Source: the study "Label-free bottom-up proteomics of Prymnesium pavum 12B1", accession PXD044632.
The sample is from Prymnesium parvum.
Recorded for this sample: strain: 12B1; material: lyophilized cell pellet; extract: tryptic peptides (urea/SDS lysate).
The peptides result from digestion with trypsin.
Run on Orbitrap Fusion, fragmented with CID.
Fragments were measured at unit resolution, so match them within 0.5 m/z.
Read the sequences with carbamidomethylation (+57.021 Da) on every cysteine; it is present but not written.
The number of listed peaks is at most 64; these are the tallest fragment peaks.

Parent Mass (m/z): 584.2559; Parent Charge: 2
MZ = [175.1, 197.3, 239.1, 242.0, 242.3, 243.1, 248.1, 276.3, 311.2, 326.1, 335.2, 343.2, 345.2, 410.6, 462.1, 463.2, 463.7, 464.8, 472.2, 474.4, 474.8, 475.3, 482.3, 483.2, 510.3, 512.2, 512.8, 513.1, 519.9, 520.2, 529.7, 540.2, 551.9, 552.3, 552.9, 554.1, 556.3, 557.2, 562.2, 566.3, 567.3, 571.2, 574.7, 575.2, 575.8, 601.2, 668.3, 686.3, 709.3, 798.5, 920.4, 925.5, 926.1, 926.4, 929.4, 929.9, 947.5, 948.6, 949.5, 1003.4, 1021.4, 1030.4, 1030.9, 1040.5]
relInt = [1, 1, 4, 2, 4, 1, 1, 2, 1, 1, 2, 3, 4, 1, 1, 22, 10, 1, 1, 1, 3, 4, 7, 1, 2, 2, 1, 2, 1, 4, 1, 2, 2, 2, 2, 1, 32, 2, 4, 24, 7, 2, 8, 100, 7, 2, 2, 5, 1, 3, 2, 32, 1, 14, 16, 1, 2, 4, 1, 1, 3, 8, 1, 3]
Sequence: HTMSNDAYTK (confidence 99%)
Mods: none
Molecular formula: C48H74N14O18S
Theoretical neutral mass: 1166.5026 Da
Precursor mass error: -4.6 ppm
Protein: 2-dehydro-3-deoxy-phosphogluconate aldolase (AB1Y20_006715, A0AB34IZ31)
Protein positions: 18-27
Species: Prymnesium parvum
Precursor neutral mass: 1166.497 Da
Identified fragments: 575.2: precursor-H2O++, 929.4: y_8, 1030.4: y_9, 482.3: y_4, 686.3: b_6, 239.1: b_2, 1021.4: b_9, 798.5: y_7, 668.3: b_6-H2O, 483.2: y_4 isotope